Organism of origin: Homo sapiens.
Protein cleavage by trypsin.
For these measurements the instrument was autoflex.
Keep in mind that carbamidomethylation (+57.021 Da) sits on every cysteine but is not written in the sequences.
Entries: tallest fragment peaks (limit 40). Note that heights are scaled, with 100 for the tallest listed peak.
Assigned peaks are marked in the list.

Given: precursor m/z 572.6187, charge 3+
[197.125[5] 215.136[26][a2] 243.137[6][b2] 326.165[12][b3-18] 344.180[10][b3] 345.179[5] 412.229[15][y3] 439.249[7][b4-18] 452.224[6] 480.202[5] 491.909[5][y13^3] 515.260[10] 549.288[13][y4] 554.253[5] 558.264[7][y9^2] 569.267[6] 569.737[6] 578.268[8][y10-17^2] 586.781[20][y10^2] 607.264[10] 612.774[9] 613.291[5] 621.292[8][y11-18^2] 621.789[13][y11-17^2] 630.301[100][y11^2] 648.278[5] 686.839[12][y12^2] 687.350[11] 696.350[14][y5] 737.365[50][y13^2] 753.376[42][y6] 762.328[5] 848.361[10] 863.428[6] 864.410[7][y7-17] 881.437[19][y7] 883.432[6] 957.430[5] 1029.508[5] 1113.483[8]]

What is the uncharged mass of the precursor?
1714.834 Da, which is the difference m/z − 1.00728 multiplied by 3.

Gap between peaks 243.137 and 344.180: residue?
A residue mass of 101.048, that of threonine (T), matches the observed gap of 101.043.

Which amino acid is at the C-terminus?
It is lysine (K).

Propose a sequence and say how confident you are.
1. EITISGSFQGFHHQK 99%